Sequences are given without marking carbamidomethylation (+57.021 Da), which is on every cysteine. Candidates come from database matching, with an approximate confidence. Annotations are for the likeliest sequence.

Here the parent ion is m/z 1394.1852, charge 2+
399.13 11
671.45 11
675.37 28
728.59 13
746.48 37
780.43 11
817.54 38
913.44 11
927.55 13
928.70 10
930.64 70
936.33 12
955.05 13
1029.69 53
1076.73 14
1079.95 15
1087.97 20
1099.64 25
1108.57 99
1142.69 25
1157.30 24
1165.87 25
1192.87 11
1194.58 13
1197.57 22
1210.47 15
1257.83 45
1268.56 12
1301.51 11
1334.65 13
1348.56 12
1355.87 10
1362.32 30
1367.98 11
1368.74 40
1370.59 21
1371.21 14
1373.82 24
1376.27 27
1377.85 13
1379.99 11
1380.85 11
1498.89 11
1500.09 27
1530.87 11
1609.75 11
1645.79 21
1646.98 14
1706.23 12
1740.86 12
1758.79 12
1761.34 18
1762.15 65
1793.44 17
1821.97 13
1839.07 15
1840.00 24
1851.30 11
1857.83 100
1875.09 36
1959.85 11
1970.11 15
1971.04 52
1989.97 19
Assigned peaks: {"b16": 1857.83, "y20 2+": 1108.57, "y9": 930.64, "y16": 1762.15, "y10": 1029.69, "b17": 1971.04, "y12": 1257.83, "y8": 817.54, "y7": 746.48, "y17": 1875.09, "y6": 675.37, "y11": 1142.69, "y21-H2O 2+": 1157.30, "b16-H2O": 1840.00, "b14": 1645.79, "y18": 1989.97, "y15": 1646.98, "y7-H2O": 728.59, "b15": 1758.79, "b15-H2O": 1740.86, "b7-H2O": 780.43, "b13": 1530.87, "b8": 913.44}
Best candidate: EEVVDPEDIDM[Oxidation]LQ[Deamidated]DLVLAATNEALK
Match probability: 0.90
Elemental formula: C119H195N27O47S
Error: +5.0 ppm
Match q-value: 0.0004
Organism: Bacillus subtilis
Precursor neutral mass: 2786.356 Da
Order taken from the database: E1-D5, P6-E7, M11-Q13, T20-K25

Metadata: Sampled organism(s): Bacillus subtilis subsp. subtilis str. 168. The protease here was trypsin. Precursor fragmentation: CID. MS2 resolution: low (0.5 m/z tolerance).